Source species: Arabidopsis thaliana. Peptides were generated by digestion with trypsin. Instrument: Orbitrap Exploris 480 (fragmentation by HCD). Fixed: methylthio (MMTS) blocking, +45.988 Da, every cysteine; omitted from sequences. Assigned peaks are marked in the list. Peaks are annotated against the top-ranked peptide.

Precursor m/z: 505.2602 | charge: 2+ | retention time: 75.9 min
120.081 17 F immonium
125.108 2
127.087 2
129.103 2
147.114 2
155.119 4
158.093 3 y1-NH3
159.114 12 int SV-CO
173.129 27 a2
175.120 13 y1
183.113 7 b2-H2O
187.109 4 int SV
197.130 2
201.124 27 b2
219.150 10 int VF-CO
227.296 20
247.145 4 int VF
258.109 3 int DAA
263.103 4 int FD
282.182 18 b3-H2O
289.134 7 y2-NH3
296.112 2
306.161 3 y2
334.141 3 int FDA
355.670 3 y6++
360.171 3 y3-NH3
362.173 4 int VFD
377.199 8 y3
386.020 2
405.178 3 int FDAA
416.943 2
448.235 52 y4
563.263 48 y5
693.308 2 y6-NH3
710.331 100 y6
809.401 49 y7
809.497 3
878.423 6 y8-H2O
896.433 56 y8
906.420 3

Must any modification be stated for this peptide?
None to report.

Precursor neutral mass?
1008.506 Da, i.e. (m/z − 1.00728) × 2.

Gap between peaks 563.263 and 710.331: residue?
The gap equals 147.068 and corresponds to phenylalanine (F), which has a residue mass of 147.068.

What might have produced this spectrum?
LSVFDAAMR, firm, 99%

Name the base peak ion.
m/z 710.331 represents y6, namely the last 6 residues (FDAAMR), charge 1+.